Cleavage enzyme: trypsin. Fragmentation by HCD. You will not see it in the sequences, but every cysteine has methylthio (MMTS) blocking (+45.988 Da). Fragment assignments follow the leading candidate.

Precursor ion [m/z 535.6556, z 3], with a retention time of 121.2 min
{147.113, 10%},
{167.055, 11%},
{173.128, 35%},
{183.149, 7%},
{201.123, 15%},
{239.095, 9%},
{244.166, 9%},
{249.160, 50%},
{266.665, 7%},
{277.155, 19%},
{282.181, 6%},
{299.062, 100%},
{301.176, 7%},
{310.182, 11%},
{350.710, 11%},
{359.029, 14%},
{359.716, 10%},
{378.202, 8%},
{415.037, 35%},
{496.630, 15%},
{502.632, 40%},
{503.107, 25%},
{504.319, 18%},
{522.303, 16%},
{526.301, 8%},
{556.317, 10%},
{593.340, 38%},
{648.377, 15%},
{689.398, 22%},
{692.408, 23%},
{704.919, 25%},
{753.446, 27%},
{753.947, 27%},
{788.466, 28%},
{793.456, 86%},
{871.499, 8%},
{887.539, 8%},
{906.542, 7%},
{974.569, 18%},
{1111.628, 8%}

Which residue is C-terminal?
K = lysine.

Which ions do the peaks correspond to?
147.113 y1+; 504.319 y4+; 689.398 y6+; 788.466 y7+; 887.539 y8+; 974.569 y9+; 1111.628 y10+; 556.317 y10++; 648.377 y12++; 704.919 y13++; 753.446 y14++; 502.632 y14+++; 359.716 b7++; 350.710 b7-H2O++; 282.181 internal-PLA; 753.947 y14++ M+1

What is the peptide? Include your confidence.
VPLALHSVVGQPFLK
ID confidence: almost certain, 99%